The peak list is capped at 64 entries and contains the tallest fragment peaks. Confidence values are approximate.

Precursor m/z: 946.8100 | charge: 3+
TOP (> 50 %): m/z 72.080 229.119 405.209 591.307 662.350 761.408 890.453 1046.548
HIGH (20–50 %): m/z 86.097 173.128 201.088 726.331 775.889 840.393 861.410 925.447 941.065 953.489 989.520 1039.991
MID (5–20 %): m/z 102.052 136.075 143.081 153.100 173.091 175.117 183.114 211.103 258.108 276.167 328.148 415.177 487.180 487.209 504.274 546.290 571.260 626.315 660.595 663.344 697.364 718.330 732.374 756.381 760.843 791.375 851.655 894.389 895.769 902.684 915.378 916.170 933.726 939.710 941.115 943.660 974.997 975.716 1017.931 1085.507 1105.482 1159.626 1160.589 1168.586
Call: AEETLAGVHWVEVEELGVEVASVETR, probability 99%
Mods: none
Formula: C124H196N32O44
Explained intensity: 51%
Backbone bonds with an ion: 13 of 25
From protein: Dodecin (ddeA, I3R815)
Taxon: Haloferax mediterranei
Observed mass: 2837.408 Da
Stretches of unproven order: A1-E2, E3-E14
Explained peaks: 662.35 y6, 591.31 y5, 890.45 y8, 1046.55 y10, 72.08 imm V, 761.41 y7, 405.21 y3, 229.12 VE internal, 989.52 y9, 86.10 imm L/I, 775.89 b14 2+, 840.39 b15 2+, 201.09 b2, 925.45 b17 2+, 1159.63 y11, 175.12 y1, 504.27 y4, 173.09 a2, 975.00 b18 2+, 276.17 y2

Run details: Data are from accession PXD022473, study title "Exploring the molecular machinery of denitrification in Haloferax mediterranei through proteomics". The sample derives from Haloferax mediterranei ATCC 33500. Experimental condition: strain: R-4 (ATCC 33500); material: membrane fraction (detergent micelles); genotype: wild type; treatment: anaerobic with 50 mM nitrate (denitrifying); time: 6 days anaerobic incubation; medium: 20% salt water with 0.5% yeast extract; extract: Triton X-100 solubilised membrane proteins; method: reversed-phase peptide LC, positive ESI QTOF, Auto MS/MS. Digested with trypsin. MS2 fragmentation method: CID.